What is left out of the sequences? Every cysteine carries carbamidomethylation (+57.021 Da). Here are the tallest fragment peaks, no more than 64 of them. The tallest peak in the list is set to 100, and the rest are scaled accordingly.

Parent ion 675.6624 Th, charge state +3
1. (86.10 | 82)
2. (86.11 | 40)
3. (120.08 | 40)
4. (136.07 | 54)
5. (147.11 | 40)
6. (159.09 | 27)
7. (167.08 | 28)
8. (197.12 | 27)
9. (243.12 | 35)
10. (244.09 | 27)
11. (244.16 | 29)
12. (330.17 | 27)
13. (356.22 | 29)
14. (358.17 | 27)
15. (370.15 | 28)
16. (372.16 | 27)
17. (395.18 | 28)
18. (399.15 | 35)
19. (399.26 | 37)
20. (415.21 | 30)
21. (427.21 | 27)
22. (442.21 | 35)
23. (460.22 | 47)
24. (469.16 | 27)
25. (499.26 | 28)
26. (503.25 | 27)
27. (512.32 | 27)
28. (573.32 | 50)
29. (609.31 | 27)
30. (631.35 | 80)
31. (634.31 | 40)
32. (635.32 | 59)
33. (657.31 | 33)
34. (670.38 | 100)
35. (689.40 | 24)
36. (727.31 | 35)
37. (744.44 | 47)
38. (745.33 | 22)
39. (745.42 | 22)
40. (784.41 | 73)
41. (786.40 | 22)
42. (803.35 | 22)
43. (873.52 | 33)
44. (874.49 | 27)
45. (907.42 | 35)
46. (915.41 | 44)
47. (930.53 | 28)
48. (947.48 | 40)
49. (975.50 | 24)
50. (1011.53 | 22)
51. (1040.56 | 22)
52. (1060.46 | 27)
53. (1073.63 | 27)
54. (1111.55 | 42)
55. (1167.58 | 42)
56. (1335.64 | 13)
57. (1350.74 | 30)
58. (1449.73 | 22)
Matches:
  DGGWIESIGYYNPLSEPK: fairly confident, 90%
PTMs: none
Elemental formula: C93H133N21O30
Theoretical neutral mass: 2023.9527 Da
Precursor mass error: +6.2 ppm
Intensity explained: 25%
Backbone bonds with an ion: 7 of 17
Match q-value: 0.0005
Protein: Small ribosomal subunit protein bS16 (rpsP, P56023)
Residues: 29-46
Precursor neutral mass: 2023.965 Da
Order taken from the database: D1-S7, L14-K18
What each peak is:
m/z 670.38: y6
m/z 86.10: immonium L/I
m/z 784.41: y7
m/z 573.32: y5
m/z 915.41: b9
m/z 1167.58: y10
m/z 947.48: y8
m/z 727.31: b7-H2O
m/z 1060.46: b10-H2O
m/z 745.33: b7

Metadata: Experimental condition: organism: Helicobacter pylori. The proteins had been digested by trypsin.